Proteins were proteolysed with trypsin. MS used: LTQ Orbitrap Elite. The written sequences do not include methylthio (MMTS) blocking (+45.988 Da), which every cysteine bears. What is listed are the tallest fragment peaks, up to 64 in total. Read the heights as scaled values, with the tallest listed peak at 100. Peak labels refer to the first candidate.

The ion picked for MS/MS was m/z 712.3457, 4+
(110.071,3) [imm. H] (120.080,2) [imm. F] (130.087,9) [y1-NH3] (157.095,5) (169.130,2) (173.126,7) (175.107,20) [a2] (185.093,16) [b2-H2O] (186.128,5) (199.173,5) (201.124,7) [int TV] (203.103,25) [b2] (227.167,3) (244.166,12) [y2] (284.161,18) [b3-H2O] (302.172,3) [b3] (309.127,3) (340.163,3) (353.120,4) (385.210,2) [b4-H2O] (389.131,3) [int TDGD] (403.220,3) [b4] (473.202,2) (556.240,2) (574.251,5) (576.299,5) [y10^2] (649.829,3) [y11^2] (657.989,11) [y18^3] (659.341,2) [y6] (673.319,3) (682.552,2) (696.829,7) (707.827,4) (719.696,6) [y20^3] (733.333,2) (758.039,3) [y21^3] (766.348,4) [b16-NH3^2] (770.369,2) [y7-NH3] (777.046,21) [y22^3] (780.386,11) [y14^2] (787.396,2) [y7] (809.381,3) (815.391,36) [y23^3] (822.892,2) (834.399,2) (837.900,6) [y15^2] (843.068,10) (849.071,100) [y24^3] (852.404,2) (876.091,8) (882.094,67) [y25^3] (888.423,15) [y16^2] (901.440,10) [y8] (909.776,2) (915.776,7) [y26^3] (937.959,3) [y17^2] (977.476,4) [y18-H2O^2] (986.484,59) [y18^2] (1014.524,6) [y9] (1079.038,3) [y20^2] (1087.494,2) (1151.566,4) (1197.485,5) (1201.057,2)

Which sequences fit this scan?
TTVTDGDGKPVTDGGFFHINQTGEQPK [99%]